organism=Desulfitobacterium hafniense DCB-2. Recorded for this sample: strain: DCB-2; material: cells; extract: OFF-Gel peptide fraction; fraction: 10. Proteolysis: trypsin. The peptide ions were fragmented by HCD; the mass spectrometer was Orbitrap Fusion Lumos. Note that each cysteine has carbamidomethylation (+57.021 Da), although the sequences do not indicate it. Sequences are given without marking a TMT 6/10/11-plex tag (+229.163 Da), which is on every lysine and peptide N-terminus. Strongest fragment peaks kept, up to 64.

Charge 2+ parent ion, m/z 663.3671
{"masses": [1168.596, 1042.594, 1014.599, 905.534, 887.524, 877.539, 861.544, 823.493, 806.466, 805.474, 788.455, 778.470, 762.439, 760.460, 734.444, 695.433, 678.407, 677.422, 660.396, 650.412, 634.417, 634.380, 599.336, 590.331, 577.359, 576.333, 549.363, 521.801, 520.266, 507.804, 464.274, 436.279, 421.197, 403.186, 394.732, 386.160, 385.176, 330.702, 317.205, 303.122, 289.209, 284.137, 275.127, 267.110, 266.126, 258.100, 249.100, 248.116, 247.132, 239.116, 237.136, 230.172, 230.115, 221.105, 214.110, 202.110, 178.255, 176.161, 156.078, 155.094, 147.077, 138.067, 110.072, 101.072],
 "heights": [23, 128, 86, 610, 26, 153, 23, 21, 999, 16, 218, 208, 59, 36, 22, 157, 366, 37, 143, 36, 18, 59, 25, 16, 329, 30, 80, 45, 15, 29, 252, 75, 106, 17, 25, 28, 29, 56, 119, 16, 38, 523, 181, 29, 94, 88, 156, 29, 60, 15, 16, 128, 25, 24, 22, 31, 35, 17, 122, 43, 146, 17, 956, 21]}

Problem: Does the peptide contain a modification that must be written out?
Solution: No modification to report.

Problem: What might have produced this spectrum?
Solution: SFLTQVHHQ
How sure: 99%

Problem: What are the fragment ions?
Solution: 147.077 = y1 +Q | 284.137 = y2 +H | 421.197 = y3 +H | 520.266 = y4 +V | 317.205 = b1 +S | 464.274 = b2 +F | 577.359 = b3 +L | 678.407 = b4 +T | 806.466 = b5 +Q | 905.534 = b6 +V | 1042.594 = b7 +H | 521.801 = b7 2+ | 590.331 = b8 2+ +H | 266.126 = y2-H2O | 267.110 = y2-NH3 | 403.186 = y3-H2O | 660.396 = b4-H2O | 788.455 = b5-H2O | 887.524 = b6-H2O | 289.209 = a1 | 436.279 = a2 | 549.363 = a3 | 650.412 = a4 | 778.470 = a5 | 877.539 = a6 | 1014.599 = a7 | 230.115 = int TQ | 237.136 = int VH | 247.132 = int HH-CO | 275.127 = int HH | 101.072 = Imm-Q | 110.072 = Imm-H | 230.172 = whole tag